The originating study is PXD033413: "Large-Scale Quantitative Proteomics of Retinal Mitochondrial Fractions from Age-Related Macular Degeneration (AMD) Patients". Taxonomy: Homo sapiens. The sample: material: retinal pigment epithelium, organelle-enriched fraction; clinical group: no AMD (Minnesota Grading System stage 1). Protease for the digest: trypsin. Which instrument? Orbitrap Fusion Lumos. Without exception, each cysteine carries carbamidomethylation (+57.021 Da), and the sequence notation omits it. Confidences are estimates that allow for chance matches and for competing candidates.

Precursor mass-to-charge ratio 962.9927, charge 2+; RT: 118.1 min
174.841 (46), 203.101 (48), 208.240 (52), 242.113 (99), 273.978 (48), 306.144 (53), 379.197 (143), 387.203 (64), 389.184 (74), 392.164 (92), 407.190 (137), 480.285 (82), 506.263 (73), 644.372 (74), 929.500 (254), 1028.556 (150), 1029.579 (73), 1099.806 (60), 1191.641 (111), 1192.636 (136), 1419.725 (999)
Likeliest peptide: TTGFVPMYVGEVSPTALR
Estimated confidence: fairly high
Also possible: nothing close
Mods: none
Calculated monoisotopic mass: 1923.9764 Da
Cleavages seen: 7 of 17
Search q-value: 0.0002
From protein: Solute carrier family 2, facilitated glucose transporter member 1 (SLC2A1, P11166)
Location: 136-153
Taxon: Homo sapiens
Precursor neutral mass: 1923.971 Da
Residues whose order the peaks leave open: G3-F4, P6-M7, G10-V12, S13-R18
Annotated peaks: 644.372 = y6, 929.500 = y9, 1028.556 = y10, 1191.641 = y11, 1419.725 = y13, 203.101 = b2, 407.190 = b4, 506.263 = b5, 242.113 = b3-H2O, 389.184 = b4-H2O, 379.197 = a4, 306.144 = internal TGF, 392.164 = internal PMY, 1192.636 = y11 isotope